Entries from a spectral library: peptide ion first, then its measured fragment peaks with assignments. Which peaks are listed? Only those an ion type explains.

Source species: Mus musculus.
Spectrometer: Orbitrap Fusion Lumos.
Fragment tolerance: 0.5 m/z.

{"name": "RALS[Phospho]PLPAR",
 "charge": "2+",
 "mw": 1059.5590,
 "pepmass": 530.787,
 "peaks": [[129.1, 3, "a1"], [175.1, 10, "y1"], [313.2, 3, "a3"], [326.2, 8, "y3-NH3"], [341.1, 10, "b3"], [343.1, 6, "y3"], [410.2, 14, "b4-H3PO4"], [411.1, 3, "b4-H3PO4 isotope"], [482.0, 100, "parent-H3PO4++"], [553.4, 13, "y5"], [554.2, 3, "y5 isotope"], [620.4, 4, "b6-H3PO4"], [788.4, 3, "b8-H3PO4"], [806.5, 3, "y8-H3PO4"]]}
P(correct): 0.99